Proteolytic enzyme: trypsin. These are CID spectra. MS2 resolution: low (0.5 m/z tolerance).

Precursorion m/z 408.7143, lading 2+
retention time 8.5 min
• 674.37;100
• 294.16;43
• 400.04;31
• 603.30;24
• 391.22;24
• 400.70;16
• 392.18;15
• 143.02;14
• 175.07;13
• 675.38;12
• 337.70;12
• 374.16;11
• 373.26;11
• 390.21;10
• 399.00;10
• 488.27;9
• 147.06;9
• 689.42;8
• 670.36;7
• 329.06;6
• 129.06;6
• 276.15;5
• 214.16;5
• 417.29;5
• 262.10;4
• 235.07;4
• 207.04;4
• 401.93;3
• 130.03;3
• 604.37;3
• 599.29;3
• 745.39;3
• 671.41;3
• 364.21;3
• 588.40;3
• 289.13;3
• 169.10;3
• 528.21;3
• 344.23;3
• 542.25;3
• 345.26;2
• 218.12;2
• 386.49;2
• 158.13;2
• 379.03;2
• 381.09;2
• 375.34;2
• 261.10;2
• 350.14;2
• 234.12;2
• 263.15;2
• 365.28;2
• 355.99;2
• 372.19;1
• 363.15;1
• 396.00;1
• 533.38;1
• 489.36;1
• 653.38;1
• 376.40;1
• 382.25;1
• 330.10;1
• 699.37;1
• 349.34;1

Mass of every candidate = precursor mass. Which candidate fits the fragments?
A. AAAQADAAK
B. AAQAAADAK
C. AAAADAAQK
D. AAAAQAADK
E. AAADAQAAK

Option E: AAADAQAAK.

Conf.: 99%
Peaks accounted for:
* 129.06 = y1-H2O
* 143.02 = b2
* 147.06 = y1
* 214.16 = b3
* 218.12 = y2
* 289.13 = y3
* 329.06 = b4
* 337.70 = y7 2+
* 373.26 = y8 2+
* 417.29 = y4
* 488.27 = y5
* 489.36 = y5 13C
* 528.21 = b6
* 599.29 = b7
* 603.30 = y6
* 604.37 = y6 13C
* 670.36 = b8
* 671.41 = b8 13C
* 674.37 = y7
* 675.38 = y7 13C
* 745.39 = y8